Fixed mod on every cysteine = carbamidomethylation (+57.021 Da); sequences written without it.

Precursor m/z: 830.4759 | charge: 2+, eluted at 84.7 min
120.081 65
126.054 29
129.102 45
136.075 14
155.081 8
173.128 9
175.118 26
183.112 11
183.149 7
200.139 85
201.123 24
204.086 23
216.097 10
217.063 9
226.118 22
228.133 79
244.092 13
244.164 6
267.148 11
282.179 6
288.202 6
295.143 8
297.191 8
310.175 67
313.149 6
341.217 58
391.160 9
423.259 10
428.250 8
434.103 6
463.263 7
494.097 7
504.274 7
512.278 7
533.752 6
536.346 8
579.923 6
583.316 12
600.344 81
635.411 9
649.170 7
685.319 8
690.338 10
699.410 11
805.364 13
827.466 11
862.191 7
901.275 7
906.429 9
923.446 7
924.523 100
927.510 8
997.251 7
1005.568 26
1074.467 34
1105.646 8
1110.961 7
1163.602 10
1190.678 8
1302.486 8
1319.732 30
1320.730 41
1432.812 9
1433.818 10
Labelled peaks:
ion	m/z
y2 +KY	310.175
y3 +I	423.259
y4 +L	536.346
y5 +V	635.411
y9	1005.568
y12 +SQV	1319.732
y13 +I	1432.812
b2 +NL	228.133
b3 +I	341.217
b4 +S	428.250
a2	200.139
immonium Y	136.075
y12 iso1	1320.730
y13 iso1	1433.818
Match: NLISQVANGQVLIKY - 99%
Mods: none | Monoisotopic mass: 1658.9356 Da | Error: +1.0 ppm | Matched intensity: 37% | Source protein: Dolichyl-diphosphooligosaccharide--protein glycosyltransferase subunit 1 (OST1, P41543) | Protein positions: 425-439 | Species: Saccharomyces cerevisiae | Precursor neutral mass: 1658.937 Da | Specificity: one end was not made by the enzyme

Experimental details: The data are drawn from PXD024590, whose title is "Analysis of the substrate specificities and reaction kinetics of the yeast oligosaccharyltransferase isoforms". Sampled organism(s): Saccharomyces cerevisiae. The study compares the two isoforms of the yeast oligosaccharyltransferase complex, containing either Ost3p or Ost6p, purified from engineered strains that express only one isoform. Mass spectrometry of the purified complexes measured glycosylation site occupancy (after EndoH treatment) and site-specific glycan profiles on the complex glycoproteins Stt3p, Wbp1p and Ost1p. Kinetic assays with synthetic peptides and lipid-linked oligosaccharides were done separately by UPLC. Experimental condition: strain: BY4742 derivative; material: purified oligosaccharyltransferase complex; genotype: OST3 complex only (ost6 deletion, OST3 overexpression, OST4-1D4 tag); extract: tryptic peptides, EndoH deglycosylated. Protease: trypsin. Instrument and fragmentation method: Q Exactive, HCD.